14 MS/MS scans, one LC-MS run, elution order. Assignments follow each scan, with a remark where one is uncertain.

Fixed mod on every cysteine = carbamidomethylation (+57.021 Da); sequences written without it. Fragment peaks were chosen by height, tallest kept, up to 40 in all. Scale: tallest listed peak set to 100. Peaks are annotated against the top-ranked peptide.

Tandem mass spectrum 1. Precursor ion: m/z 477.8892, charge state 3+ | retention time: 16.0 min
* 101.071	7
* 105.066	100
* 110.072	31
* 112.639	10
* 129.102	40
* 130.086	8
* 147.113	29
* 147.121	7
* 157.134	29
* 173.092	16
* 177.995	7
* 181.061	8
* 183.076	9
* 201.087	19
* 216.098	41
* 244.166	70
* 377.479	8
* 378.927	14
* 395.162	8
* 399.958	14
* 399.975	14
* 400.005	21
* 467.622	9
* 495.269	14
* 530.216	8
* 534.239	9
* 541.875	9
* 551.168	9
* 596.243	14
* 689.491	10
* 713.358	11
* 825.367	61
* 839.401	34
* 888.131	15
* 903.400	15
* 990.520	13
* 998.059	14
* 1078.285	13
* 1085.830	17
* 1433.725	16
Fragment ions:
147.113 y1
244.166 y2
495.269 y4
903.400 y8
216.098 b2
129.102 y1-H2O
130.086 y1-NH3
839.401 y8-CH4SO
101.071 imm(Q)
110.072 imm(H)
Possible identities:
* SQEAISSSM(ox)HNPK - good, 90%
Bond coverage: 5 of 12; Source protein: Small integral membrane protein 12 (G4VJX3); Observed mass: 1430.646 Da

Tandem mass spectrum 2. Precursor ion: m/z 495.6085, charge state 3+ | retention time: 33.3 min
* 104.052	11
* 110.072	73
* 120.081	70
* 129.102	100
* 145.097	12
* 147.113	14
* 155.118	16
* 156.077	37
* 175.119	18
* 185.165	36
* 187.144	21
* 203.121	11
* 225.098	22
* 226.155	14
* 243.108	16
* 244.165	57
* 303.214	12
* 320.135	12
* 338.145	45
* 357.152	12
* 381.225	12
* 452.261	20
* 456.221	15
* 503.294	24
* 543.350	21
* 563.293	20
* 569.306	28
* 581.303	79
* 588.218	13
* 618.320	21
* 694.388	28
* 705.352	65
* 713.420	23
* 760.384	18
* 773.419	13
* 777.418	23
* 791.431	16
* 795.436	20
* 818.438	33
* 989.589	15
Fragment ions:
147.113 y1
244.165 y2
381.225 y3
452.261 y4
581.303 y5
694.388 y6
795.436 y7
791.431 b7
129.102 y1-H2O
226.155 y2-H2O
563.293 y5-H2O
777.418 y7-H2O
773.419 b7-H2O
320.135 int(EAH-H2O)
338.145 int(EAH)
110.072 imm(H)
120.081 imm(F)
Possible identities:
* LKTAFETIEAHPK - firm, 99%
Bond coverage: 7 of 12; Observed mass: 1483.804 Da

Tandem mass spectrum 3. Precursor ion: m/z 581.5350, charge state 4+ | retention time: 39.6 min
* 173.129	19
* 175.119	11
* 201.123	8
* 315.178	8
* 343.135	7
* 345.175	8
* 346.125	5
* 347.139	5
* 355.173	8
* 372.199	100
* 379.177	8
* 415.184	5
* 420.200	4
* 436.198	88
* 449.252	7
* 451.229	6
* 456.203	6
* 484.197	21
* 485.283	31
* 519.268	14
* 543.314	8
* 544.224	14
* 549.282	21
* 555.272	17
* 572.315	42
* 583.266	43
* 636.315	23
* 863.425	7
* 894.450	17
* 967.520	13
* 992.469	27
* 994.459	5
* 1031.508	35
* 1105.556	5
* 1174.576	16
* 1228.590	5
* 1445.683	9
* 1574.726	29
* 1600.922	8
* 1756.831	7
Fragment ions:
175.119 y1
379.177 y3
436.198 y4
549.282 y5
636.315 y6
347.139 b3
484.197 b4
583.266 b5
894.450 b8
1031.508 b9
1445.683 b13
1574.726 b14
315.178 y3-CH4SO
372.199 y4-CH4SO
485.283 y5-CH4SO
572.315 y6-CH4SO
420.200 b4-CH4SO
519.268 b5-CH4SO
1756.831 b16-H2O
456.203 a4
555.272 a5
173.129 int(LS-CO)
201.123 int(LS)
346.125 int(SEE)
415.184 int(PTSE)
449.252 int(PTLH)
544.224 int(PTSEE)
Possible identities:
* M(ox)AQHVPTLHPTSEELSIGGM(ox)R - firm, 99%
Bond coverage: 12 of 20; Source protein: small monomeric GTPase (G4V709); Observed mass: 2322.111 Da

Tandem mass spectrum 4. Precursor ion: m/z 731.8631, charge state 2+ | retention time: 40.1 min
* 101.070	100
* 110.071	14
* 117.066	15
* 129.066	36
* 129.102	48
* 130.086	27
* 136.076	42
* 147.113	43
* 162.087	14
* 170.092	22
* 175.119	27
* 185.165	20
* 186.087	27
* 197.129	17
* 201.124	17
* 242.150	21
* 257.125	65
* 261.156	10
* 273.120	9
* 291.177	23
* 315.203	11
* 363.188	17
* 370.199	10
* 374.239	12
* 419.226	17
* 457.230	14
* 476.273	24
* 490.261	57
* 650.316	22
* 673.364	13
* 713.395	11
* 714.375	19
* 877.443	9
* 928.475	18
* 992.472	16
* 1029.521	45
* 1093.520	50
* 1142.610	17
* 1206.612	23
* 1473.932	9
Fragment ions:
147.113 y1
374.239 y3
650.316 y5
877.443 y7
992.472 y8
1093.520 y9
1206.612 y10
129.066 b2
257.125 b3
129.102 y1-H2O
130.086 y1-NH3
928.475 y8-CH4SO
1029.521 y9-CH4SO
1142.610 y10-CH4SO
101.070 a2
Possible identities:
* AGQLTDNIM(ox)ENIK - firm, 99%
Bond coverage: 8 of 12; Source protein: Sly1-related (A0A3Q0KII1); Observed mass: 1461.712 Da

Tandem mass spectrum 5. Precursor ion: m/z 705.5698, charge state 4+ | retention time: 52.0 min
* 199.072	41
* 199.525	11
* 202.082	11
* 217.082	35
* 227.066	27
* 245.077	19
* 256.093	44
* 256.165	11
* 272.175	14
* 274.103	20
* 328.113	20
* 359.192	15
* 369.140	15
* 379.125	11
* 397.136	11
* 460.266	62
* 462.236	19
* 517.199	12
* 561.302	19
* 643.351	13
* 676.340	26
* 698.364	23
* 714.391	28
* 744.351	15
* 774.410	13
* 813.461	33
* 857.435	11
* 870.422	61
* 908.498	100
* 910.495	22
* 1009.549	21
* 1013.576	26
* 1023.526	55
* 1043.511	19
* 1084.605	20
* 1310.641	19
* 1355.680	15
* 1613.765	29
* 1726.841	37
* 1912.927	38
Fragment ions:
460.266 y3
676.340 y5
870.422 y7
1355.680 y11
1613.765 y13
1726.841 y14
1912.927 y15
245.077 b2
227.066 b2-H2O
328.113 b3-H2O
217.082 a2
Possible identities:
* EDTSSGNSEWIEETRLDGHTDWVR - good, 90%
Bond coverage: 8 of 23; Observed mass: 2818.250 Da

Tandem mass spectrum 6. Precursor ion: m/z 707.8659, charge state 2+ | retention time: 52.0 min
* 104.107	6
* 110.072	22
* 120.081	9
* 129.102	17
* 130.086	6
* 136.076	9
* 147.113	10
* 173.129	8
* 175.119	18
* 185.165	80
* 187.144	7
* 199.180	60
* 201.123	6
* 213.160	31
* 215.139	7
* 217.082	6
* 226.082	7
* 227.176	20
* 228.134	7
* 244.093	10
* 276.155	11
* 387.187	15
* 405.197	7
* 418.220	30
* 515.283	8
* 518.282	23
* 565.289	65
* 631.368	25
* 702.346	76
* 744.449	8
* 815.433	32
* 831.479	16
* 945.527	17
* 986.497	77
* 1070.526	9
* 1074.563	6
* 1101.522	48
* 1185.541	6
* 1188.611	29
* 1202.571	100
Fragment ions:
175.119 y1
418.220 y3
565.289 y4
702.346 y5
815.433 y6
986.497 y8
1101.522 y9
1202.571 y10
213.160 b2
1185.541 y10-NH3
185.165 a2
187.144 int(LT-CO)
215.139 int(LT)
217.082 int(TD)
228.134 int(NL)
387.187 int(LTDG)
110.072 imm(H)
120.081 imm(F)
Possible identities:
* VLTDGNLHFGWR - firm, 99%
Bond coverage: 8 of 11; Observed mass: 1413.717 Da

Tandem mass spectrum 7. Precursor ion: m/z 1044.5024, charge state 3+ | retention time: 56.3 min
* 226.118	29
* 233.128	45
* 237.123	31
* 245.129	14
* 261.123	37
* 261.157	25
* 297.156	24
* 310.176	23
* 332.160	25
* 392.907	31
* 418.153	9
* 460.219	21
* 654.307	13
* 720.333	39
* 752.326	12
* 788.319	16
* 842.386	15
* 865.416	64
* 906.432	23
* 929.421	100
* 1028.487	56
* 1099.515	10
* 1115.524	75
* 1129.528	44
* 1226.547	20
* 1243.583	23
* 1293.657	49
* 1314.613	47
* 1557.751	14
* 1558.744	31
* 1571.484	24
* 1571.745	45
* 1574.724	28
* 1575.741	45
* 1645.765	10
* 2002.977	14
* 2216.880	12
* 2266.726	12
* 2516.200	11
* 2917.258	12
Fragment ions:
310.176 y2
654.307 y5
842.386 y7
929.421 y8
1028.487 y9
1115.524 y10
1243.583 y11
1314.613 y12
1574.724 y14
1645.765 y15
2002.977 y18
1129.528 b10
1557.751 b14
1226.547 y11-NH3
237.123 a2
233.128 int(PY-CO)
245.129 int(PF)
261.123 int(PY)
261.157 int(FL)
332.160 int(APY)
460.219 int(PYAQ)
Possible identities:
* YTPSNTNTHLPFLAPYAQSVSSTNTEYK - good, 90%
Bond coverage: 11 of 27; Observed mass: 3130.485 Da

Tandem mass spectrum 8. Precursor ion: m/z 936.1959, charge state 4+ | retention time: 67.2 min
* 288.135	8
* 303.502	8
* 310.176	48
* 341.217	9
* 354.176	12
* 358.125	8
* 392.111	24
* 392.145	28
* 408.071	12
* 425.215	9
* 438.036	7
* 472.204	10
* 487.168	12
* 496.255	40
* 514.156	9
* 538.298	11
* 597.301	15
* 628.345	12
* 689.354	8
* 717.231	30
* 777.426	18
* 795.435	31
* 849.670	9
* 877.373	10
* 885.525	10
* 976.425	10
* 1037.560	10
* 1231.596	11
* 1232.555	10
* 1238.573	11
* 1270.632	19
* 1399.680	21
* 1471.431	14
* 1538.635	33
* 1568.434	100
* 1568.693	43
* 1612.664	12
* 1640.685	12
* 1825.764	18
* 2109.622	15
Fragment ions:
310.176 y2
496.255 y3
597.301 y4
1238.573 y20(2+)
795.435 b7
1037.560 b9
777.426 b7-H2O
354.176 int(PQQ)
425.215 int(PQQA)
472.204 int(LEND)
538.298 int(PQQAL)
Possible identities:
* ELKPQQALENDELVTFECEVSDRDAEVTWYK - tentative, 60%
* something unlisted - tentative, 40%
Observed mass: 3740.754 Da

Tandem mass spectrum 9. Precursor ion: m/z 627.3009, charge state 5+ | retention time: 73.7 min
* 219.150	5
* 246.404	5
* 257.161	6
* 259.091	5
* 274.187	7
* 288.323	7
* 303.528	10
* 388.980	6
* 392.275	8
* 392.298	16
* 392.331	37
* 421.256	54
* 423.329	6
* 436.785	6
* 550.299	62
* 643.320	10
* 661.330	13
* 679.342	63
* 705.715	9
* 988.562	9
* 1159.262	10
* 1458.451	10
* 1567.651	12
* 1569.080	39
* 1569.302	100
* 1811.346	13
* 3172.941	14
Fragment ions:
274.187 y2
421.256 y3
550.299 y4
679.342 y5
257.161 b3
661.330 y5-H2O
Possible identities:
* KAGEEWLITHEDAEYHICSALEEFVR - tentative, 60%
* something unlisted - tentative, 40%
Observed mass: 3131.468 Da

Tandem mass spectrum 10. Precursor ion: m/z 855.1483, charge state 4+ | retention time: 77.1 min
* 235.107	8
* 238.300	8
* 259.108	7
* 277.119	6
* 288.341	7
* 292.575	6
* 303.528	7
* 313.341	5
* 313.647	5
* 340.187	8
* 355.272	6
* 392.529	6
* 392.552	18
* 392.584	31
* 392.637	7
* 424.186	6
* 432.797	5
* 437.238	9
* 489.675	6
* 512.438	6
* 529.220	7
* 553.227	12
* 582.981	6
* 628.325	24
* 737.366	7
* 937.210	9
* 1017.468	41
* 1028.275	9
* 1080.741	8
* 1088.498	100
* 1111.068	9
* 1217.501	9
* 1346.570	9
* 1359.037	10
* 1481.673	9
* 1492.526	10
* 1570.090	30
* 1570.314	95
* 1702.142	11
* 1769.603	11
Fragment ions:
1217.501 y10
1346.570 y11
277.119 b2
424.186 b3
553.227 b4
1017.468 b8
1088.498 b9
259.108 b2-H2O
340.187 int(PIE)
437.238 int(PPIE)
Possible identities:
* (ac)-SFFELVHDAPPIEVYALTEACNEDKDTHK - good, 90%
Bond coverage: 7 of 28; Source protein: Aspartate aminotransferase (G4VC15); Observed mass: 3416.564 Da

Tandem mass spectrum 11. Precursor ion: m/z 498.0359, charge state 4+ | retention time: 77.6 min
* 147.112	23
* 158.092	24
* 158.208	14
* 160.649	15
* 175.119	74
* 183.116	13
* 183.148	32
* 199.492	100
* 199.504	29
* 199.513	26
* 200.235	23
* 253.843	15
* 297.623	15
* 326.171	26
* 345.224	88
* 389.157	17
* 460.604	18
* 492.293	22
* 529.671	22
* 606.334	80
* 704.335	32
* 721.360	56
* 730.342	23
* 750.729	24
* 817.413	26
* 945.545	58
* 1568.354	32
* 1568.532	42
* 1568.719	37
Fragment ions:
175.119 y1
345.224 y3
492.293 y4
606.334 y5
721.360 y6
945.545 b8
158.092 y1-NH3
704.335 y6-NH3
817.413 y7-NH3
326.171 int(PLD)
Possible identities:
* LRRGMFALLPLDNFGLR - good, 90%
Bond coverage: 6 of 16; Source protein: Major egg antigen (A0A5K4F2D7); Observed mass: 1988.114 Da

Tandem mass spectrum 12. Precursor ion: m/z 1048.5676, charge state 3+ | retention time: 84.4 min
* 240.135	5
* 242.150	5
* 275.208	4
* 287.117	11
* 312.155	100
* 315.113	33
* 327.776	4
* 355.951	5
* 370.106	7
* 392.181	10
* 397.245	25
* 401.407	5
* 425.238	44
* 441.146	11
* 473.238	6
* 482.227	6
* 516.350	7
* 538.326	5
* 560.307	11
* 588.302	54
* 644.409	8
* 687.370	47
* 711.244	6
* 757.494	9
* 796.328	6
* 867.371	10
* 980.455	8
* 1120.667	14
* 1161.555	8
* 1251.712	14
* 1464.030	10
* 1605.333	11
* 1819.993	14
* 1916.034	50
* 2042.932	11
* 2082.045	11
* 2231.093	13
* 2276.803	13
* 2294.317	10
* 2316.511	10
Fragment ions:
275.208 y2
516.350 y4
644.409 y5
757.494 y6
1120.667 y9
1251.712 y10
1819.993 y16
538.326 b5
Possible identities:
* IIPVDIYVPGCPPSAEALMYSILQLQKK - good, 90%
Bond coverage: 8 of 27; Source protein: Putative nadh-plastoquinone oxidoreductase (G4V5Q1); Observed mass: 3142.681 Da

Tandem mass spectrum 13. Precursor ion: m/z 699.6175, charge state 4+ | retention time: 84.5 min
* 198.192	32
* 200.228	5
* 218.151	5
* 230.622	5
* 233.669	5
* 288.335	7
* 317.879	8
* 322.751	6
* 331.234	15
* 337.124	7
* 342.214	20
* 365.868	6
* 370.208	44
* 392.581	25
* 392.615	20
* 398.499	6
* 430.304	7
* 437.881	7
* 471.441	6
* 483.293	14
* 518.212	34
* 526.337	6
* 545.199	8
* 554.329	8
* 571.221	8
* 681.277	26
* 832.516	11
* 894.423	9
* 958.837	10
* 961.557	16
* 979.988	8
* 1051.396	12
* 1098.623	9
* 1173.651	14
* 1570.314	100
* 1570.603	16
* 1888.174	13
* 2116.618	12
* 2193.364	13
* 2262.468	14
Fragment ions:
832.516 y8
961.557 y9
1098.623 y10
518.212 b4
681.277 b5
Possible identities:
* NHEHYLVNPFGLLYHEITASSLIK - tentative, 60%
* something unlisted - tentative, 40%
Observed mass: 2794.441 Da

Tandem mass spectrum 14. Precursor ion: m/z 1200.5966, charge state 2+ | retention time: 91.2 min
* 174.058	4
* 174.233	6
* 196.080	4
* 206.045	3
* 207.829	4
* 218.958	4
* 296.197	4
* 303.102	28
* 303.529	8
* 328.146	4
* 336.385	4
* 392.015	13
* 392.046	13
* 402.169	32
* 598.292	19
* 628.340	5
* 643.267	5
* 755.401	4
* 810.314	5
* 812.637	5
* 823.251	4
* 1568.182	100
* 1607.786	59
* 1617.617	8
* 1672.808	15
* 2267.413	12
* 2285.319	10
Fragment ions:
174.058 b1
303.102 b2
402.169 b3
598.292 b5-H2O
Possible identities:
* (ac)-MEVITIPALSDNYM(ox)YVVIDR - tentative, 60%
* something unlisted - tentative, 40%
Observed mass: 2399.179 Da

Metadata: Organism: Schistosoma mansoni. Enzyme used for proteolysis: trypsin.